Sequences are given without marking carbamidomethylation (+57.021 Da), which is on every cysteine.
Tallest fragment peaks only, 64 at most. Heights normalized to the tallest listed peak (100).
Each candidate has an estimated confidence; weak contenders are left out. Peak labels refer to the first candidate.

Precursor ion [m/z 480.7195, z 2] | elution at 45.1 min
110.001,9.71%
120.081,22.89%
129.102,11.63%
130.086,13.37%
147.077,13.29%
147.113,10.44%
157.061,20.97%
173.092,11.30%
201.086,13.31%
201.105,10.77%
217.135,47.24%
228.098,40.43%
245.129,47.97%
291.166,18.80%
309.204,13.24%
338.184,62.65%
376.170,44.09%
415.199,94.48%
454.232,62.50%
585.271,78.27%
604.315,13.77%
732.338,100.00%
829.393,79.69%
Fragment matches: 147.113 y_1; 291.166 y_3; 454.232 y_4; 585.271 y_5; 732.338 y_6; 829.393 y_7; 415.199 y_7(2+); 376.170 b_3; 129.102 y_1-18; 130.086 y_1-17; 201.105 a_2; 217.135 PF-28 internal; 245.129 PF internal; 120.081 imm. F
Assignment: MPFMYGSK [0.99]
Molecular formula: C44H65N9O11S2
Intensity explained: 76%
Backbone bonds with an ion: 6 of 7
Residues the ladder does not order: G6-S7

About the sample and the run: Recorded for this sample: organism: Medusavirus; material: purified virus particles; extract: whole virion proteins, tryptic digest; genome: AP018495. Digest: trypsin. Acquisition instrument: Q Exactive Plus.